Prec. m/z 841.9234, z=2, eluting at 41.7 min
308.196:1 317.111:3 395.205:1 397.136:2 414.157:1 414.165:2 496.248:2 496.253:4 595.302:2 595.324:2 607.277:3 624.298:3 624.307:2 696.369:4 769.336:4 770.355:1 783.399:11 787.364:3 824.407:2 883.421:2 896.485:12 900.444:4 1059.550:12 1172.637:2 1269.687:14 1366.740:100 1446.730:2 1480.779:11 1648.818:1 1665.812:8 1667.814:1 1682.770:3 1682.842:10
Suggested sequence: SDNPPLYISTVTYGR [50%] or SDNPPIYISTVTYGR [50%]
These differ only by I and L, which have the same mass.
Observed mass: 1681.832 Da
Fragment matches (first sequence):
395.21: y3+
496.25: y4+
595.32: y5+
696.37: y6+
783.40: y7+
896.49: y8+
1059.55: y9+
1172.64: y10+
1269.69: y11+
1366.74: y12+
1480.78: y13+
317.11: b3+
414.17: b4+
624.30: b6+
787.36: b7+
900.44: b8+
397.14: b4-NH3+
607.28: b6-NH3+
883.42: b8-NH3+
1682.84: prec+
308.20: int. PPL

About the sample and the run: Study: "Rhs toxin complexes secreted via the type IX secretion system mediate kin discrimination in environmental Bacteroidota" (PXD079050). This one is from Chryseobacterium nematophagum. The sample: material: culture supernatant (secreted proteins); genotype: wild type; time: overnight culture; extract: TCA precipitation. Proteolytic enzyme: trypsin. The instrument in this experiment was timsTOF HT.